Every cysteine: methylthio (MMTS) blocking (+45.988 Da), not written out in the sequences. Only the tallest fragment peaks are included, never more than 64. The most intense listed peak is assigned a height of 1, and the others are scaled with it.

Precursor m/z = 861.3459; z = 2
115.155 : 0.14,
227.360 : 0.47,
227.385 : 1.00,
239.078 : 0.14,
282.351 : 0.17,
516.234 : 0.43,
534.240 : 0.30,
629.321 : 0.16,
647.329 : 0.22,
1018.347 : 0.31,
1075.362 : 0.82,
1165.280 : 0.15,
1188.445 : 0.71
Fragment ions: [(1018.35, "y10"), (1075.36, "y11"), (1188.45, "y12"), (534.24, "b5"), (647.33, "b6"), (516.23, "b5-H2O"), (629.32, "b6-H2O")]
Peptide call: GCITIIGGGDTATCCAK, probability 60%
Measured neutral mass: 1720.677 Da

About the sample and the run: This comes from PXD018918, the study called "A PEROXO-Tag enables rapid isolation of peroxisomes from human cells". The sample was sourced from Homo sapiens. The sample: strain: HEK293T; material: whole-cell lysate; extract: none (whole-cell digest); pool: Control-PEROXO and HA-PEROXO cells combined, high pH fractionated. Proteolysis was carried out with trypsin. The experiment used Q Exactive HF-X as its mass spectrometer.